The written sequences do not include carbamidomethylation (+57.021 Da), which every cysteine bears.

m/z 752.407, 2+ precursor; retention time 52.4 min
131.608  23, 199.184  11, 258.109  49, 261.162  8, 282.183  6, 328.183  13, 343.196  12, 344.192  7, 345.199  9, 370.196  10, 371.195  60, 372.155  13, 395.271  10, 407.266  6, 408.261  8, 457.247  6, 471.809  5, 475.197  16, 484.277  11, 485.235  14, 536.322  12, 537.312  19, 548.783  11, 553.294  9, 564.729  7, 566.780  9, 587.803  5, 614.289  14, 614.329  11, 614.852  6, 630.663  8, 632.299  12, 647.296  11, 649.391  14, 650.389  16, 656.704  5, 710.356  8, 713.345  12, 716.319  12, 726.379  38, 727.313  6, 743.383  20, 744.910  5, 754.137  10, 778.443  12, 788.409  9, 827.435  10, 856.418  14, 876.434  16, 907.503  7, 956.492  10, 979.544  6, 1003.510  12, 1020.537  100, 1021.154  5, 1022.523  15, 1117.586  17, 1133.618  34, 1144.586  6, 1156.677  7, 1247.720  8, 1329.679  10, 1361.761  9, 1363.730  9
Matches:
- (carb)-VDLLNQEIEFLK 90%
Elemental formula: C68H110N16O22; Bond coverage: 6 of 11; Source protein: Keratin, type II cytoskeletal 2 epidermal (KRT2, P35908)
What each peak is:
131.608  23 <unknown>, 199.184  11 <unknown>, 258.109  49 <b2>, 261.162  8 <unknown>, 282.183  6 <unknown>, 328.183  13 <unknown>, 343.196  12 <a3>, 344.192  7 <unknown>, 345.199  9 <unknown>, 370.196  10 <unknown>, 371.195  60 <b3>, 372.155  13 <int(NQE)>, 395.271  10 <unknown>, 407.266  6 <y3>, 408.261  8 <unknown>, 457.247  6 <unknown>, 471.809  5 <unknown>, 475.197  16 <unknown>, 484.277  11 <b4>, 485.235  14 <int(LNQE)>, 536.322  12 <unknown>, 537.312  19 <unknown>, 548.783  11 <unknown>, 553.294  9 <unknown>, 564.729  7 <unknown>, 566.780  9 <unknown>, 587.803  5 <unknown>, 614.289  14 <unknown>, 614.329  11 <unknown>, 614.852  6 <y10-H2O++>, 630.663  8 <unknown>, 632.299  12 <unknown>, 647.296  11 <unknown>, 649.391  14 <y5>, 650.389  16 <unknown>, 656.704  5 <unknown>, 710.356  8 <unknown>, 713.345  12 <unknown>, 716.319  12 <unknown>, 726.379  38 <b6>, 727.313  6 <unknown>, 743.383  20 <unknown>, 744.910  5 <unknown>, 754.137  10 <unknown>, 778.443  12 <y6>, 788.409  9 <unknown>, 827.435  10 <unknown>, 856.418  14 <unknown>, 876.434  16 <unknown>, 907.503  7 <unknown>, 956.492  10 <unknown>, 979.544  6 <unknown>, 1003.510  12 <y8-NH3>, 1020.537  100 <y8>, 1021.154  5 <unknown>, 1022.523  15 <unknown>, 1117.586  17 <unknown>, 1133.618  34 <y9>, 1144.586  6 <unknown>, 1156.677  7 <unknown>, 1247.720  8 <unknown>, 1329.679  10 <unknown>, 1361.761  9 <unknown>, 1363.730  9 <unknown>

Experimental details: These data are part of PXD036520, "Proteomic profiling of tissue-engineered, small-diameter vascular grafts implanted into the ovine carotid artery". Biological source: Ovis aries. Peptides were generated by digestion with trypsin. Mass spectrometer used: timsTOF Pro.